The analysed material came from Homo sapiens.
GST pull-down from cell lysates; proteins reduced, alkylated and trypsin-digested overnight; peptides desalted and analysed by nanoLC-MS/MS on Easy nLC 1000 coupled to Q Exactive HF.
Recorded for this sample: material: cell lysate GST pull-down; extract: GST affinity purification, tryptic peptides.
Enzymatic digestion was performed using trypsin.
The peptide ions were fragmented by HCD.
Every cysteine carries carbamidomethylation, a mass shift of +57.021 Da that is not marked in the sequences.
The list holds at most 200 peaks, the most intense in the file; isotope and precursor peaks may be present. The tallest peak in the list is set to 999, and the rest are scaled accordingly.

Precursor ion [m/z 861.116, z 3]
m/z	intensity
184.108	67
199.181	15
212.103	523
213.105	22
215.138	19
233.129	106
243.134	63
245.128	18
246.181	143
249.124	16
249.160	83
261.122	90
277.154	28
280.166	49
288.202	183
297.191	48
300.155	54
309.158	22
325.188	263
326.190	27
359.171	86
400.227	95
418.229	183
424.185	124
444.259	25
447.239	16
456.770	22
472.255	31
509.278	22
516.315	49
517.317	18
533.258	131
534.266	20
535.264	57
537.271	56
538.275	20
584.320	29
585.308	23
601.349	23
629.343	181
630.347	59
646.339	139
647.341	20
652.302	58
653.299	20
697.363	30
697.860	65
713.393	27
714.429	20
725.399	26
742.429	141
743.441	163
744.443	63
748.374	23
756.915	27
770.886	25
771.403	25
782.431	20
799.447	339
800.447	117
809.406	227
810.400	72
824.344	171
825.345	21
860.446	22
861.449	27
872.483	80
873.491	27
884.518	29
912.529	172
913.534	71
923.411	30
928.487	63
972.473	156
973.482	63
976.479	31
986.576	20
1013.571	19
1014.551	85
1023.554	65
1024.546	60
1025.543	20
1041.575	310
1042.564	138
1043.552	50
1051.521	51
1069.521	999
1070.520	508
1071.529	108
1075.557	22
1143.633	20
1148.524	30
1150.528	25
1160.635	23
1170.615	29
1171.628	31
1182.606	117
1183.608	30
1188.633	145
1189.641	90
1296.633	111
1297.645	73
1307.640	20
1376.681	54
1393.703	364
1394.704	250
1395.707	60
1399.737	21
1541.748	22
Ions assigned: none made
Candidate: unidentified